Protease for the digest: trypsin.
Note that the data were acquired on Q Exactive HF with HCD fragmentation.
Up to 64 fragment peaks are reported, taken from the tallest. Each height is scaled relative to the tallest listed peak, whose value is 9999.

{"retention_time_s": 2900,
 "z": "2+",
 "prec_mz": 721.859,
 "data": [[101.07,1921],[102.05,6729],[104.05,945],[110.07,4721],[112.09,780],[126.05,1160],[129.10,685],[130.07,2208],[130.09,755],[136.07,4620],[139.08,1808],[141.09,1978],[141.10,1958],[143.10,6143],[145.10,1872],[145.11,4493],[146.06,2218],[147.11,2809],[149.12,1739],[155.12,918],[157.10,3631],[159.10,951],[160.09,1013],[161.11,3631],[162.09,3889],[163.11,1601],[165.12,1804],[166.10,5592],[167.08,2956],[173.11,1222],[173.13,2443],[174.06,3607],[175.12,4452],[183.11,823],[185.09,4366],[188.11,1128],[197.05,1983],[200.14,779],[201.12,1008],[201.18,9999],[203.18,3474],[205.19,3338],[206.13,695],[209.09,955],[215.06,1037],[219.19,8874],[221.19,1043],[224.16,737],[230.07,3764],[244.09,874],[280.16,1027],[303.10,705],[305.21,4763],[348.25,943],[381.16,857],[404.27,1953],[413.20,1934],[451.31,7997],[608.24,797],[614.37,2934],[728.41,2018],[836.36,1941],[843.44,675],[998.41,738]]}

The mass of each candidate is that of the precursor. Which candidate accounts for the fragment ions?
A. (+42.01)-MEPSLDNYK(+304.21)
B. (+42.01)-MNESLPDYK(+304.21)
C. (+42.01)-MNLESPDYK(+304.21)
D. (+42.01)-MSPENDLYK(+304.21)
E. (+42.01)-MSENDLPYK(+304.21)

A, namely (+42.01)-MEPSLDNYK(+304.21).

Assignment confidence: 0.99
Matched peaks:
E immonium: 102.05
M immonium: 104.05
Y immonium: 136.07
a(1): 146.06
b(1): 174.06
b(2): 303.10
whole tag: 305.21
y(1): 451.31
y(2): 614.37
y(3): 728.41
y(4): 843.44